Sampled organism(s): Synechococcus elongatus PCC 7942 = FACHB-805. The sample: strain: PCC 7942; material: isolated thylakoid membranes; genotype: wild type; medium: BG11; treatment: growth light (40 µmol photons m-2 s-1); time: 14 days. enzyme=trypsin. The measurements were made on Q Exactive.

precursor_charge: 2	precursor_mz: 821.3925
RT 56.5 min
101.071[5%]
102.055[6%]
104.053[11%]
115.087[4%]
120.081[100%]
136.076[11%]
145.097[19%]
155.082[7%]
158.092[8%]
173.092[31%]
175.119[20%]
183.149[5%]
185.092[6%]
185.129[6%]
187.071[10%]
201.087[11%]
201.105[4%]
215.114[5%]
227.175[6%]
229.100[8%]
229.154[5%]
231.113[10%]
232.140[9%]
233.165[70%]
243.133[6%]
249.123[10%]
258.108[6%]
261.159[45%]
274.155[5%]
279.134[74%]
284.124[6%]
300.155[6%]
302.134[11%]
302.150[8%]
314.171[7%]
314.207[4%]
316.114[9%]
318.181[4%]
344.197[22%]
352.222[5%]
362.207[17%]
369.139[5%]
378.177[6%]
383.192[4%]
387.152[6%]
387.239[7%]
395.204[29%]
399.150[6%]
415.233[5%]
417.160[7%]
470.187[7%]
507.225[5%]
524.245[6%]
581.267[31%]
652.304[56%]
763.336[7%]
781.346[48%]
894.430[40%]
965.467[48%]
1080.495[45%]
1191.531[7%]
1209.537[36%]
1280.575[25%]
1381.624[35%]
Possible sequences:
1. LFTAEDALEAGEYGR: 0.99
PTMs: none
Chemical formula: C72H108N18O26
Monoisotopic mass: 1640.7682 Da
Error: +1.4 ppm
Explained intensity: 83%
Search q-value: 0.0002
Order not shown by the fragments: L1-F2
Peaks accounted for: 102.055: E immonium; 120.081: F immonium; 136.076: Y immonium; 145.097: int TA-CO; 155.082: int TA-H2O; 158.092: y1-NH3; 173.092: int TA; 175.119: y1; 185.129: int AL; 187.071: int DA; 201.087: int AE; 215.114: y2-NH3; 231.113: int FT-H2O; 232.140: y2; 233.165: a2; 243.133: int LE; 249.123: int FT; 258.108: int EAG; 261.159: b2; 284.124: int TAE-H2O; 300.155: int DAL; 302.134: int TAE; 314.171: int ALE; 316.114: int AED; 344.197: b3-H2O; 362.207: b3; 378.177: y3-NH3; 387.152: int AEDA; 395.204: y3; 415.233: b4-H2O; 417.160: int TAED; 524.245: y4; 581.267: y5; 652.304: y6; 763.336: y7-H2O; 781.346: y7; 894.430: y8; 965.467: y9; 1080.495: y10; 1191.531: y11-H2O; 1209.537: y11; 1280.575: y12; 1381.624: y13